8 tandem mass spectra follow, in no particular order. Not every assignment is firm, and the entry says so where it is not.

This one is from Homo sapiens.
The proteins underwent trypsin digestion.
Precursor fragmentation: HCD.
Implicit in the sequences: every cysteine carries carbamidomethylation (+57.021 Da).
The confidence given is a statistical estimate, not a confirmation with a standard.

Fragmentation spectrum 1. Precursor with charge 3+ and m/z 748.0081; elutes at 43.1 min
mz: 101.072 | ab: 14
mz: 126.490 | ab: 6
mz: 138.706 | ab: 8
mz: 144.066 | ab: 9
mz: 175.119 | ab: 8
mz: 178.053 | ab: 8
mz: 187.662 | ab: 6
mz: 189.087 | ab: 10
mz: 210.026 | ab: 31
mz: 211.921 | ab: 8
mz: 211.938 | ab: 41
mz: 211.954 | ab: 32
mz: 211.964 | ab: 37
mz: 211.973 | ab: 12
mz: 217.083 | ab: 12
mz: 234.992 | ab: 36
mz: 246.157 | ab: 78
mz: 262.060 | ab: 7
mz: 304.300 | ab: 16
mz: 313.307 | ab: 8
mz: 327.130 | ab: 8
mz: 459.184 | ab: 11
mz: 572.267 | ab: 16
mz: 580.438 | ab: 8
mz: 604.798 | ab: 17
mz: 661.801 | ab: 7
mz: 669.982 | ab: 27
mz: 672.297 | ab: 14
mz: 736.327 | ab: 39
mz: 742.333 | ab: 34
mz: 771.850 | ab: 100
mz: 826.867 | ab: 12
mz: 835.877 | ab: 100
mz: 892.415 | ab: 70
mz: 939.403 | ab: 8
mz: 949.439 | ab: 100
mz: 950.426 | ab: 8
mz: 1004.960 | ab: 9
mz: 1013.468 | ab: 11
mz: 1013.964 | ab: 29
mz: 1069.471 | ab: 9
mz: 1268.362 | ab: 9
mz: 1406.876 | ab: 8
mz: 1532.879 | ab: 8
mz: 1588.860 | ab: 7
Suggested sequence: DTQNLQAQEEEREFYN(deam)AR
Estimated probability: 99%
Matched intensity: 61% | Bonds covered: 9 of 17 | Protein: Smad nuclear-interacting protein 1 (SNIP1, Q8TAD8) | Location: 168-185 | Observed mass: 2241.002 Da
Fragment annotation:
  101.072 imm. Q
  175.119 y1
  189.087 a2
  217.083 b2
  246.157 y2
  327.130 b3-H2O
  459.184 b4
  572.267 b5
  672.297 y10(2+)
  736.327 y11(2+)
  742.333 precursor-NH3(3+)
  771.850 y12(2+)
  826.867 y13-H2O(2+)
  835.877 y13(2+)
  892.415 y14(2+)
  949.439 y15(2+)
  1004.960 y16-NH3(2+)
  1013.468 y16(2+)

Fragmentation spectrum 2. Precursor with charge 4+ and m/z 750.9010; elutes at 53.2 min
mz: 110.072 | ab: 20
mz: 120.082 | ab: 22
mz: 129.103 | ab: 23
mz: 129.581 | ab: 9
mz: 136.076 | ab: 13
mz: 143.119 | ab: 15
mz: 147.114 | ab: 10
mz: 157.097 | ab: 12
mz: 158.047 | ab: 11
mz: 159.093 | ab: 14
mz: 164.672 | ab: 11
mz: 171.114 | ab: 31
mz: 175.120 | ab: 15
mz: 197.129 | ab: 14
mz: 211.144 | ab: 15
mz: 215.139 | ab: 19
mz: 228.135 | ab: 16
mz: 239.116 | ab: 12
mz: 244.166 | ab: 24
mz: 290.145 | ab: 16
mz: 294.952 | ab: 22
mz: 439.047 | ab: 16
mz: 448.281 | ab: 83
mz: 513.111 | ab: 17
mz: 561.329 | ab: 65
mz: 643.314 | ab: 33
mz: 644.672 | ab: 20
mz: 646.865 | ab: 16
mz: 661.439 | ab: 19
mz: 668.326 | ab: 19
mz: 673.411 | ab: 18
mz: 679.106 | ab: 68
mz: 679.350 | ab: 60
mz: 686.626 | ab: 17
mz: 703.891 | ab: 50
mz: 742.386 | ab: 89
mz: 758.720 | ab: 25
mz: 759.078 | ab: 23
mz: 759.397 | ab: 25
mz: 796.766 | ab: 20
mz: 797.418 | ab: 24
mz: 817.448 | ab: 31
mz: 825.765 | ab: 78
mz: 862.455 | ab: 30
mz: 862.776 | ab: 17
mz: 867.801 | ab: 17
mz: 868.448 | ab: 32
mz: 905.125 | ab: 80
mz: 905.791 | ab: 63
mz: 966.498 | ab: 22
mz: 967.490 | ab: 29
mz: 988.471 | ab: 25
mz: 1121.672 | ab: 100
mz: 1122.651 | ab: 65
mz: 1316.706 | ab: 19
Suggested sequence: LGVQQSLGWVHYMIHEPEPHILLFR isolated at M+1
Estimated probability: 90%
Matched intensity: 20% | Bonds covered: 6 of 24 | Protein: Cyclin-dependent kinases regulatory subunit 2 (CKS2, P33552) | Location: 46-70 | Observed mass: 2999.575 Da (M+1 peak)
Fragment annotation:
  110.072 imm. H
  120.082 imm. F
  136.076 imm. Y
  143.119 a2
  159.093 imm. W
  171.114 b2
  175.120 y1
  448.281 y7(2+)
  561.329 y9(2+)
  644.672 y15(3+)
  661.439 y5
  966.498 y15(2+)

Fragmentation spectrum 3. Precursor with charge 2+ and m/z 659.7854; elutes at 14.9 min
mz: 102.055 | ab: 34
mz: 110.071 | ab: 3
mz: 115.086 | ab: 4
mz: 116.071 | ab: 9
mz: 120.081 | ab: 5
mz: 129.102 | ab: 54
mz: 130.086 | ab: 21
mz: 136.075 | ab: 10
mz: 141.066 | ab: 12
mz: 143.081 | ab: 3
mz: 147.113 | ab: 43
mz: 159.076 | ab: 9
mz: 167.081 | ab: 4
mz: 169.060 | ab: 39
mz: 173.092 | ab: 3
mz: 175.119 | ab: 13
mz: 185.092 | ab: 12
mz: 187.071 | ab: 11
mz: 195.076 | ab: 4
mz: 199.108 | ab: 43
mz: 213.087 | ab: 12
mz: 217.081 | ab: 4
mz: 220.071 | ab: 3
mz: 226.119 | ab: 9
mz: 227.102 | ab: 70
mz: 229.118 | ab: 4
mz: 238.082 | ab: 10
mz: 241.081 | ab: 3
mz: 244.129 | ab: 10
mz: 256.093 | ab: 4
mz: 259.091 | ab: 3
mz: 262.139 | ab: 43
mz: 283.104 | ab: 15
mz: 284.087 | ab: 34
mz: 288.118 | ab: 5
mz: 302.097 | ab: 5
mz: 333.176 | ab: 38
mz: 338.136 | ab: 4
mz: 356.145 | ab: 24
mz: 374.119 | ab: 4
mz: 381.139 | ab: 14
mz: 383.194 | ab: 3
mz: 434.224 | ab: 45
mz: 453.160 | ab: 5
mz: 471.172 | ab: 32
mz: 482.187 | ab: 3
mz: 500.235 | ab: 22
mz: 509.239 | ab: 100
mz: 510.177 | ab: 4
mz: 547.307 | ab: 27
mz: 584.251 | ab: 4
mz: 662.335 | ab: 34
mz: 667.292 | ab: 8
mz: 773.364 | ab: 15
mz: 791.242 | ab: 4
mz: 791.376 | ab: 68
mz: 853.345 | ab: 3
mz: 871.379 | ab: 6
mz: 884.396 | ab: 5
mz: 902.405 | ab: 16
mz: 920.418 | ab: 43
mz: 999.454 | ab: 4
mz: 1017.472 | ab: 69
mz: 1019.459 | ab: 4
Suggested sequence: EGN(deam)PEEDLTADK
Estimated probability: 99%
Matched intensity: 87% | Bonds covered: 10 of 11 | Protein: Macrophage-capping protein (CAPG, P40121) | Location: 232-243 | Observed mass: 1317.556 Da
Fragment annotation:
  102.055 a1
  129.102 y1-H2O
  130.086 y1-NH3
  147.113 y1
  159.076 a2
  169.060 b2-H2O
  173.092 int(TA)
  185.092 int(N(deam)P-CO)
  187.071 b2
  199.108 int(PE-CO)
  213.087 int(N(deam)P)
  227.102 int(PE)
  229.118 int(DL)
  241.081 int(EE-H2O)
  244.129 y2-H2O
  259.091 int(EE)
  262.139 y2
  284.087 b3-H2O
  288.118 int(TAD)
  302.097 b3
  333.176 y3
  338.136 int(PEE-H2O)
  356.145 int(PEE)
  374.119 int(EED)
  381.139 b4-H2O
  434.224 y4
  471.172 int(N(deam)PEE)
  500.235 y9-H2O(2+)
  509.239 y9(2+)
  510.177 b5-H2O
  547.307 y5
  584.251 int(PEEDL)
  662.335 y6
  773.364 y7-H2O
  791.376 y7
  902.405 y8-H2O
  920.418 y8
  999.454 y9-H2O
  1017.472 y9

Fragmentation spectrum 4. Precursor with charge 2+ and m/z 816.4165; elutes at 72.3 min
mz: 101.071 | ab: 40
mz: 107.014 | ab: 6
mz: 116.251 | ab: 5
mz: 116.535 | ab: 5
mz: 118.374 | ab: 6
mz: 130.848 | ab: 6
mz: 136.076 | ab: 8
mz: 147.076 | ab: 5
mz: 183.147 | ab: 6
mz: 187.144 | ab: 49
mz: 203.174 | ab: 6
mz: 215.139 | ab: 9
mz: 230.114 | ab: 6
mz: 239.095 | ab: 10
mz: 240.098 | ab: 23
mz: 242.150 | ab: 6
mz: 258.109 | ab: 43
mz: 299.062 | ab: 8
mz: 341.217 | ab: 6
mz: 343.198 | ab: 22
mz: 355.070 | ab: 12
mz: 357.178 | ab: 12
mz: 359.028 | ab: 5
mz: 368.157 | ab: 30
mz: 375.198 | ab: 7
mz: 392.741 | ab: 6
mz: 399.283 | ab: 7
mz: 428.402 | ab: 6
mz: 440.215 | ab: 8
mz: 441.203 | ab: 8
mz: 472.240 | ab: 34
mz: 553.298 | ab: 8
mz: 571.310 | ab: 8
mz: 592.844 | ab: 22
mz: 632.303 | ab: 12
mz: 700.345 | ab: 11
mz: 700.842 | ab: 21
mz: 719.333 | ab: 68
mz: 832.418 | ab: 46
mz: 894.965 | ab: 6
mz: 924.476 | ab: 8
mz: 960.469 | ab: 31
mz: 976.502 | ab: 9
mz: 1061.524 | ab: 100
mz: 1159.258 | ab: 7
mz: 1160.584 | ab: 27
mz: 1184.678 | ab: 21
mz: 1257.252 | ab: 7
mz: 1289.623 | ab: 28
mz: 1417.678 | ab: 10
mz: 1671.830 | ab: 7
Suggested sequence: TLQEVTQLSQEAQ(deam)R
Estimated probability: 95%
Matched intensity: 72% | Bonds covered: 9 of 13 | Protein: Trifunctional enzyme subunit alpha, mitochondrial (HADHA, P40939) | Location: 112-125 | Observed mass: 1630.818 Da
Fragment annotation:
  101.071 imm. Q
  187.144 a2
  215.139 b2
  230.114 int(TQ)
  240.098 int(QE-H2O)
  242.150 int(LQ)
  258.109 int(QE)
  343.198 b3
  357.178 int(QEV)
  375.198 y3
  472.240 b4
  553.298 b5-H2O
  571.310 b5
  632.303 y5
  700.345 y12-H2O(2+)
  700.842 y12-NH3(2+)
  719.333 y6
  832.418 y7
  960.469 y8
  1061.524 y9
  1160.584 y10
  1289.623 y11
  1417.678 y12

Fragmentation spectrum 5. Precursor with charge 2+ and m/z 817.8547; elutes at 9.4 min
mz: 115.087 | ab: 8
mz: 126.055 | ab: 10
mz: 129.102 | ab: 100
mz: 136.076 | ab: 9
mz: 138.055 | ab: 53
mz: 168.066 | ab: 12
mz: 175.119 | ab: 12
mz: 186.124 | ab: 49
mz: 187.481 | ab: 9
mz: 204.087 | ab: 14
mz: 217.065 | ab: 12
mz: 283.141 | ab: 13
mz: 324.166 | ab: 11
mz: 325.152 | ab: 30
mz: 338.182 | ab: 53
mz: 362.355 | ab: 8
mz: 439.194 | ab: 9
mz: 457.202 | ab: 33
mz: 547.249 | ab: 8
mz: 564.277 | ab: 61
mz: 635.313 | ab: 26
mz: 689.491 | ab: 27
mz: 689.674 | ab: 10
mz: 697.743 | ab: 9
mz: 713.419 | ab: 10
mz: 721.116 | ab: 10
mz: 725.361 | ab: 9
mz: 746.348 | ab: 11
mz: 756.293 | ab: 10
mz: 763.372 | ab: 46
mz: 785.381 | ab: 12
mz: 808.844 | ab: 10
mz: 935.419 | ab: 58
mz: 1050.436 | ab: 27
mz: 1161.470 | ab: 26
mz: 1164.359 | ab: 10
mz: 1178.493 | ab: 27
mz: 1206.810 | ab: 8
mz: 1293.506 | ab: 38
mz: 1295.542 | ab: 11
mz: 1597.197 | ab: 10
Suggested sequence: (ac)-NGKDQDGDQAPEYR
Estimated probability: 99%
Matched intensity: 49% | Bonds covered: 7 of 13 | Protein: Myelin-oligodendrocyte glycoprotein (MOG, Q16653) | Location: 82-95 | Observed mass: 1633.695 Da
Fragment annotation:
  136.076 imm. Y
  175.119 y1
  186.124 int(GK)
  324.166 b3-H2O
  325.152 b3-NH3
  338.182 y2
  439.194 b4-H2O
  457.202 b4
  547.249 y4-NH3
  564.277 y4
  635.313 y5
  746.348 y6-NH3
  763.372 y6
  808.844 precursor-H2O(2+)
  935.419 y8
  1161.470 y10-NH3

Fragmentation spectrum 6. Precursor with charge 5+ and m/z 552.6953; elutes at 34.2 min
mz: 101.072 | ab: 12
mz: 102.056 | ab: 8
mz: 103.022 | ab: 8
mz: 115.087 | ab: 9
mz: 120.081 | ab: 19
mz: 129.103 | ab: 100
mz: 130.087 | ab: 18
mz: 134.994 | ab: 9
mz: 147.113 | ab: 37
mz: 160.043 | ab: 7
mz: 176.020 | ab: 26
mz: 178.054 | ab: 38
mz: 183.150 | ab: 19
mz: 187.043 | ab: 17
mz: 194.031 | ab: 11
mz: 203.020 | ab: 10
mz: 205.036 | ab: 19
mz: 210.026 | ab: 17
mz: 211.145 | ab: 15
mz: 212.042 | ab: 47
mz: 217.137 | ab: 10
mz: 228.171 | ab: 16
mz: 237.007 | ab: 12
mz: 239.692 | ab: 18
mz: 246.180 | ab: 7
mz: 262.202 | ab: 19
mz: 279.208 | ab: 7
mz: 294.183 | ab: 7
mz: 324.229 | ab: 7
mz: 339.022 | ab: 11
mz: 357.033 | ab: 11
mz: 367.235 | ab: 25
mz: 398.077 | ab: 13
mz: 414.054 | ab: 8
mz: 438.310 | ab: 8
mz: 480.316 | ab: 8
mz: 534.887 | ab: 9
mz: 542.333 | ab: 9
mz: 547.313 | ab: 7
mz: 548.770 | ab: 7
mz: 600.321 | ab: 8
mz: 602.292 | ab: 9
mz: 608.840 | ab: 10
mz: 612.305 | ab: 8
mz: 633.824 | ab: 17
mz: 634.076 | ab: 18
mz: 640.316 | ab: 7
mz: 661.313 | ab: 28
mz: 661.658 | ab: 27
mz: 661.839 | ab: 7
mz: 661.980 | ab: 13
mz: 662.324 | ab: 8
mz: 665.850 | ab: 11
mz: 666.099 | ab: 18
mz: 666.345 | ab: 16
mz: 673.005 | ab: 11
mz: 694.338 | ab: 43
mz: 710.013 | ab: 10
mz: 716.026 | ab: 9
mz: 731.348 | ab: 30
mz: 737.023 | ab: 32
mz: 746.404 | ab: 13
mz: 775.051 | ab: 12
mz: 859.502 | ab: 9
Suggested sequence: VKPLLQVSRQEEEMM(ox)AKEEELVK
Estimated probability: 60%
Competing matches: VKPLLQVSRQEEEM(ox)MAKEEELVK (confidence 30%)
The fragments leave the site open.
Protein: Myosin-9 (MYH9, P35579) | Location: 834-856 | Observed mass: 2758.440 Da
Fragment annotation (first sequence):
  101.072 imm. Q
  102.056 imm. E
  129.103 y1-H2O
  130.087 y1-NH3
  147.113 y1
  211.145 b2-NH3
  228.171 b2
  246.180 y2
  324.229 int(PLL)
  438.310 b4
  600.321 y5-NH3
  612.305 y10(2+)
  661.313 y16(3+)
  694.338 y17(3+)
  737.023 y18(3+)

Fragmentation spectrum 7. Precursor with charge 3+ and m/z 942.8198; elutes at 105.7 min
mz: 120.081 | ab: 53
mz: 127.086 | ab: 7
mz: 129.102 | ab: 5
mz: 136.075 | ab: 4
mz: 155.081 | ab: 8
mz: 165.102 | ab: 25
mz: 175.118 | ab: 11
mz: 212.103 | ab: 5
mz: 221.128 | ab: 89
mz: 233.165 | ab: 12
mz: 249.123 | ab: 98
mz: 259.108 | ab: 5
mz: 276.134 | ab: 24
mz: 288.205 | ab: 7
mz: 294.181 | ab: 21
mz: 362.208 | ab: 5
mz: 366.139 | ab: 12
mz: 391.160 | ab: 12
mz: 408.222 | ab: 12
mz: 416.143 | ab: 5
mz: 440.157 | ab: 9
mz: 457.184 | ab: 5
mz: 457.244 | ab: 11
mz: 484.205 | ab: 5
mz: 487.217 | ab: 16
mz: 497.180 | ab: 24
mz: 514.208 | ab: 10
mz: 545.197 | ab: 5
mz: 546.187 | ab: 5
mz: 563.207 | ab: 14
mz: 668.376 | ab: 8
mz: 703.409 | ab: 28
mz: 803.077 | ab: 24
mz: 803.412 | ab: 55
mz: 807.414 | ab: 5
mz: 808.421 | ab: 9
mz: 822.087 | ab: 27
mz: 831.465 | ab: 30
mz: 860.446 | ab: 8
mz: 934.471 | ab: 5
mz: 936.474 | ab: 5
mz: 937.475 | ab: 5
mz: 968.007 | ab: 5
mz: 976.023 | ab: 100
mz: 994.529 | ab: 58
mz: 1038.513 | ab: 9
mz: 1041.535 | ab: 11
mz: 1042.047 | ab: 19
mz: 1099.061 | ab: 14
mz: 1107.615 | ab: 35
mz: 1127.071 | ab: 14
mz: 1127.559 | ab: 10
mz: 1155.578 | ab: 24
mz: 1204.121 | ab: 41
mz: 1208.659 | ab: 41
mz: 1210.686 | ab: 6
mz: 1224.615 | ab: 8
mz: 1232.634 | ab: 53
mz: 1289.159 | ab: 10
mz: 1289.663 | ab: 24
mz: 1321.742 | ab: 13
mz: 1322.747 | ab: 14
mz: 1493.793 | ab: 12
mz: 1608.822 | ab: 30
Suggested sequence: TFIGPGGNMPGYLRPETAQGIFLNFK isolated at M+1
Estimated probability: 90%
Matched intensity: 49% | Bonds covered: 10 of 25 | Protein: Glycine--tRNA ligase (GARS1, P41250) | Location: 284-309 | Observed mass: 2825.438 Da (M+1 peak)
Fragment annotation:
  120.081 imm. F
  127.086 int(GP-CO)
  129.102 y1-H2O
  136.075 imm. Y
  155.081 int(GP)
  212.103 int(GPG)
  221.128 a2
  249.123 b2
  294.181 y2
  362.208 b3
  408.222 y3
  457.184 int(PGGNM)
  668.376 y5
  822.087 y23(3+)
  936.474 precursor-H2O(3+)
  976.023 y17(2+)
  1041.535 y18(2+)
  1127.071 y20(2+)
  1155.578 y21(2+)
  1204.121 y22(2+)
  1232.634 y23(2+)
  1289.159 y24(2+)
  1289.663 y24(2+) iso1

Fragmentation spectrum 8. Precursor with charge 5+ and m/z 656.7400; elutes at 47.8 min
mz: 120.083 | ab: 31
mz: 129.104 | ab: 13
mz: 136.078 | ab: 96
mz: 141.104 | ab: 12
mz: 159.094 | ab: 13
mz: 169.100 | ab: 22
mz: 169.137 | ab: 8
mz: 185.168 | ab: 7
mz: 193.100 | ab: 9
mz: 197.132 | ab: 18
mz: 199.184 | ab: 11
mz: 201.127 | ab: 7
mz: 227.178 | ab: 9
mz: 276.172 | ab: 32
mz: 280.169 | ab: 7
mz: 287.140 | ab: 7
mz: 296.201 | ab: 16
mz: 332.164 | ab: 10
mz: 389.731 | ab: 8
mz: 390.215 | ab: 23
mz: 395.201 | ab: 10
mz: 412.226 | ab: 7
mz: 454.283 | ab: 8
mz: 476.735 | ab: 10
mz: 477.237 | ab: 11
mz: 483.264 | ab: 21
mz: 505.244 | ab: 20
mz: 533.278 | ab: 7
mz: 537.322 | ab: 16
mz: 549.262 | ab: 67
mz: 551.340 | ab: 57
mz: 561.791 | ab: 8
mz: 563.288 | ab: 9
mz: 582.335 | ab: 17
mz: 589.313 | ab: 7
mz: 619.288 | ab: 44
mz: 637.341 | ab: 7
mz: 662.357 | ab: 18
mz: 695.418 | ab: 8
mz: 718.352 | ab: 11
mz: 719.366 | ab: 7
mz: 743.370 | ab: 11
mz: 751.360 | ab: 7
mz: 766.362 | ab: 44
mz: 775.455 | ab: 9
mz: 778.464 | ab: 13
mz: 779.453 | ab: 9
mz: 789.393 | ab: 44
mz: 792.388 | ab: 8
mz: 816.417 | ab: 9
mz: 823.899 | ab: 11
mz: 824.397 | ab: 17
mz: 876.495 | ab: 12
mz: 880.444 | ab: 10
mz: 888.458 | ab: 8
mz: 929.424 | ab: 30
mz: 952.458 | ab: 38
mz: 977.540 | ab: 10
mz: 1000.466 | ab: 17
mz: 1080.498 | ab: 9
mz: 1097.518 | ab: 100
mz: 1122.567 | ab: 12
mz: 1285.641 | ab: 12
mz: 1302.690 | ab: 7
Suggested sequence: M(ox)KETAEAYLGQPVKHAVITVPAYFNDSQR
Estimated probability: 90%
Matched intensity: 47% | Bonds covered: 7 of 28 | Protein: Heat shock 70 kDa protein 6 (HSPA6, P17066) | Location: 129-157 | Observed mass: 3278.664 Da
Fragment annotation:
  120.083 imm. F
  136.078 imm. Y
  141.104 int(PA-CO)
  169.100 int(PA)
  169.137 int(PV-CO)
  197.132 int(PV)
  201.127 int(TV)
  332.164 int(PAY)
  390.215 y3
  505.244 y4
  549.262 y9(2+)
  619.288 y5
  766.362 y6
  929.424 y7
  1000.466 y8
  1080.498 y9-NH3
  1097.518 y9